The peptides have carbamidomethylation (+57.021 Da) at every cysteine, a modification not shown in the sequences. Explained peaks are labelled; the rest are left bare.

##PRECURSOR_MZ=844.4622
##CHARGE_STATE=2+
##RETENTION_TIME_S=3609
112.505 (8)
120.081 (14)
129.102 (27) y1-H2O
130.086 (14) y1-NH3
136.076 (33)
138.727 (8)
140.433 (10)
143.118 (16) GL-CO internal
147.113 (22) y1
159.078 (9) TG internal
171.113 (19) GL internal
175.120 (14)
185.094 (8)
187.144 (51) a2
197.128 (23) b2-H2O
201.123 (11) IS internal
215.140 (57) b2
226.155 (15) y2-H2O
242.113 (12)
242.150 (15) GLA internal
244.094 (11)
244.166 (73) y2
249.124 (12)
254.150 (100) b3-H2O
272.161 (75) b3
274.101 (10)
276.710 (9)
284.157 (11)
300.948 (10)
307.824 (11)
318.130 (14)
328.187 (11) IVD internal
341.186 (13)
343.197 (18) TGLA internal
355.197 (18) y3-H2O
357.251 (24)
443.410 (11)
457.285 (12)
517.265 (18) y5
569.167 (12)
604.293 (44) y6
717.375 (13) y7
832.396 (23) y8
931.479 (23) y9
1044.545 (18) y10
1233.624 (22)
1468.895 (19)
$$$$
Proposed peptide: ITGLASTIVDISGSEPK (0.99)
Modifications: none
Molecular formula: C73H126N18O27
Precursor error: +3.5 ppm
Cleavages seen: 10 of 16
From protein: L-threonylcarbamoyladenylate synthase (FUT82_10820, A0A0B7GQ16)
Position in protein: 156-172
Measured neutral mass: 1686.910 Da
Residues the ladder does not order: I1-T2, L4-T7, G13-E15

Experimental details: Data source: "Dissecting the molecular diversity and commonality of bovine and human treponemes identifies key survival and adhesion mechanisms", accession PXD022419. Experimental condition: material: cell pellet. The digestion used trypsin. Data acquired on Q Exactive.